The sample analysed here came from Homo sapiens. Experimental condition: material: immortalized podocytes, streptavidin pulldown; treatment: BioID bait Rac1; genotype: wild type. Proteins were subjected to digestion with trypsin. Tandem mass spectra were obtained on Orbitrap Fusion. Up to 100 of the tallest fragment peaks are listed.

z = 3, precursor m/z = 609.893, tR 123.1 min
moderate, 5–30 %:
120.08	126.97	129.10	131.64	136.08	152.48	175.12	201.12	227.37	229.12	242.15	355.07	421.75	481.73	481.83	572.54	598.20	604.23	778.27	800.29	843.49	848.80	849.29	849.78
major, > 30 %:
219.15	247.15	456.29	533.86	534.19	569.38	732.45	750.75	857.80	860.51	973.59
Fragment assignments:
y13 3+ isotope	534.19
y13 3+	533.86
y14 2+	857.80
y12 2+	750.75
y13 2+	800.29
y14-H2O 2+ isotope	849.29
imm F	120.08
b2	229.12
y14-H2O 2+	848.80
y1	175.12
y4	598.20
a2	201.12
What it could be: {"LDVGNFSWGSEC[Carboxymethyl]C[Carboxymethyl]TR and a calcium ion in place of two protons (+37.947 Da), position not fixed by the fragments": "about even"}